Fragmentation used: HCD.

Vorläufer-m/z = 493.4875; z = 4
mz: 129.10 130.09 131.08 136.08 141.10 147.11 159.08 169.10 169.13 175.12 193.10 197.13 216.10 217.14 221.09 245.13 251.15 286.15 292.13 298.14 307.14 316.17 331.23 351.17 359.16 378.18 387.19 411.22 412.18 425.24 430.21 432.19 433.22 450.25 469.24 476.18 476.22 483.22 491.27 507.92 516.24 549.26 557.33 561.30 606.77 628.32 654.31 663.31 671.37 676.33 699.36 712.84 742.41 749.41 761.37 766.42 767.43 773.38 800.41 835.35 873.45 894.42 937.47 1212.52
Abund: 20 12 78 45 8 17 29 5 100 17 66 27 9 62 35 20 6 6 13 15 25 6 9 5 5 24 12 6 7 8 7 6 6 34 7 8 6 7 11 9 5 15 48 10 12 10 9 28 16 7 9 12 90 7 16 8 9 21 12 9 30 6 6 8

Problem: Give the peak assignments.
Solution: y1+ = 147.11; y2+ = 307.14; y3+ = 378.18; y4+ = 491.27; y5+ = 628.32; y6+ = 699.36; y7+ = 800.41; y8+ = 937.47; y8++ = 469.24; y9++ = 549.26; y10+ = 1212.52; y10++ = 606.77; y11++ = 663.31; y12++ = 712.84; y13++ = 761.37; y13+++ = 507.92; b2+ = 159.08; b3+ = 216.10; y1-H2O+ = 129.10; y1-NH3+ = 130.09; y11-H2O++ = 654.31; b5-H2O+ = 432.19; a2+ = 131.08; internal-AGY = 292.13; internal-PVLD = 425.24; Y immonium = 136.08

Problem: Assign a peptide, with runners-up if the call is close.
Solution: SAGYAPVLDC(cam)HTAHIAC(cam)K (confidence 99%)

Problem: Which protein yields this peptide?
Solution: Elongation factor 1-alpha 1 (EEF1A1, P68104), residues 354 to 371.

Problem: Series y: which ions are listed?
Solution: y1, y2, y3, y4, y5, y6, y7, y8, y9, y10, y11, y12 and y13.

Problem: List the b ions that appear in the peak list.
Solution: b2 and b3.

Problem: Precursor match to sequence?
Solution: theoretical_mz=493.4857; error=+3.6 ppm.